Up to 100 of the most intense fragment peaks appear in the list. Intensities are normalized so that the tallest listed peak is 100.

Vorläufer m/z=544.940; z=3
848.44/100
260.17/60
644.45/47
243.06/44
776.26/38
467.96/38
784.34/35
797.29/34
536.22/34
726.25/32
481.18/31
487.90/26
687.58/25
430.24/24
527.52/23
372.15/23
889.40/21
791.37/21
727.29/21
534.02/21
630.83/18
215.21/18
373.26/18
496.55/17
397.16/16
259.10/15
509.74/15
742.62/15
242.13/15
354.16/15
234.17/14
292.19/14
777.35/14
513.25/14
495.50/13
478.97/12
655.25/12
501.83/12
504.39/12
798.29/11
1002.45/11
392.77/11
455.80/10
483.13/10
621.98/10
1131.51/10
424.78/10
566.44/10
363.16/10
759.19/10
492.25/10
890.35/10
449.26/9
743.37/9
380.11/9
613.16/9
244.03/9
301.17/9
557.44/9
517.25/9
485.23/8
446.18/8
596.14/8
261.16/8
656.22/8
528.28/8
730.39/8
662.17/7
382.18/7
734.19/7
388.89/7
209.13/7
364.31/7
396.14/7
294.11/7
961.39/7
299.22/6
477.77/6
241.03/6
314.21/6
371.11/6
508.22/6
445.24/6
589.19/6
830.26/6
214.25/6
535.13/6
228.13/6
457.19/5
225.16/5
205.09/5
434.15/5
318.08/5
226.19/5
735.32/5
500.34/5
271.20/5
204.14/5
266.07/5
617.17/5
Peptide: MQLEELINQHYSK
Probability correct: 99%
Calculated monoisotopic mass: 1631.7977 Da
Explained intensity: 25%
Bonds covered: 9 of 12
Organism: Bacillus subtilis
Precursor neutral mass: 1631.798 Da
Order not fixed by the main ion series: M1-Q2, Q9-H10, S12-K13
Annotation: {"y2": 234.17, "y3": 397.16, "y5": 662.17, "y6": 776.26, "y6^2": 388.89, "y7": 889.40, "y7^2": 445.24, "y8": 1002.45, "y8^2": 501.83, "y9": 1131.51, "y9^2": 566.44, "y10^2": 630.83, "y11^2": 687.58, "b2": 260.17, "b2-H2O": 242.13, "b2-NH3": 243.06, "b4-NH3": 485.23, "b5-H2O": 613.16, "y6 13C": 777.35, "y7 13C": 890.35}

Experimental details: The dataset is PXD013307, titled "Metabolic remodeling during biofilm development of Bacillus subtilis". Sample organism: Bacillus subtilis subsp. subtilis NCIB 3610 = ATCC 6051 = DSM 10. Conditions of this sample: strain: NCIB 3610; material: pellicle biofilm cells; time: 32 h. enzyme=trypsin. Which fragmentation method? HCD. The fragment scans are low resolution (about ±0.5 m/z).